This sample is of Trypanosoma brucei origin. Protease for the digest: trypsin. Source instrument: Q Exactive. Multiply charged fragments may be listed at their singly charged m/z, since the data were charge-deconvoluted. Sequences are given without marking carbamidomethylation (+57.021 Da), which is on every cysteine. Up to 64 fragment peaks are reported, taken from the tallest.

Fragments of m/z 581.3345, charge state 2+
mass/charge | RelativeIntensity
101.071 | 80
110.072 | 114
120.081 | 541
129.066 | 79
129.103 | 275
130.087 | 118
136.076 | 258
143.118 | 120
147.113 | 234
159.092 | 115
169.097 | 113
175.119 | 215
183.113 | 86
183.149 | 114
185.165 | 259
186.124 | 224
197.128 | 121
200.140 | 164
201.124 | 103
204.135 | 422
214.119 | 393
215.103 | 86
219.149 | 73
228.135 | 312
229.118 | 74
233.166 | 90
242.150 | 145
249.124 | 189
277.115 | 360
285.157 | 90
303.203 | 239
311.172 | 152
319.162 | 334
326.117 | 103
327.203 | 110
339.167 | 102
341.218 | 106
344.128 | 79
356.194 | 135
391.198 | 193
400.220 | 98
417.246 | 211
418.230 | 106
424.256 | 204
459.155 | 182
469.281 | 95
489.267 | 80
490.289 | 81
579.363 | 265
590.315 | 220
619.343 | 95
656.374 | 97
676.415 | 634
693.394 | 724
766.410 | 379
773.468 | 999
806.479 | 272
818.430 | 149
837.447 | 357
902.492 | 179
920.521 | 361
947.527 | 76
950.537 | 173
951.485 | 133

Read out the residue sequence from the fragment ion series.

Neutral precursor mass: 1160.654 Da, from m/z 581.3345 at charge 2+.

y ions, from the C-terminus, starting at water plus a proton (19.018):
y1 147.113: +128.095 = K
y2 204.135: +57.022 = G
y3 303.203: +99.068 = V
y4 417.246: +114.043 = N
y6 693.394: +276.148 = a gap consistent with L/I + Y
y7 806.479: +113.085 = L/I
y8 920.521: +114.042 = N
From the last y ion up to MH+: 241.14 = a gap consistent with L/I + Q

b series from the N-terminal end, starting value H+ (1.007):
b? 129.066: +128.059 = a gap consistent with Q, or A + G
b? 242.150: +113.084 = L/I
b? 356.194: +114.044 = N
b? 469.281: +113.087 = L/I

So far the sequence reads [128.059 Da]LNL[276.148 Da]NVGK, with masses in place of the unread parts. L is written for L/I.

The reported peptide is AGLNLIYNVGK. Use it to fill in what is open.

128.059 Da is AG, whose residues add up to 128.059.
276.148 Da is IY, whose residues add up to 276.147.
The whole peptide comes to 1160.655 Da, against 1160.654 measured.

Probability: 99%
Fragment assignments: 693.394 y6 | 204.135 y2 | 920.521 y8 | 129.103 y1-H2O | 806.479 y7 | 136.076 immonium Y | 303.203 y3 | 147.113 y1 | 186.124 y2-H2O | 417.246 y4 | 391.198 internal-IYN | 242.150 b3 | 356.194 b4 | 130.087 y1-NH3 | 341.218 internal-LNL | 339.167 b4-NH3 | 400.220 y4-NH3 | 469.281 b5 | 285.157 internal-GLN | 101.071 a2 | 129.066 b2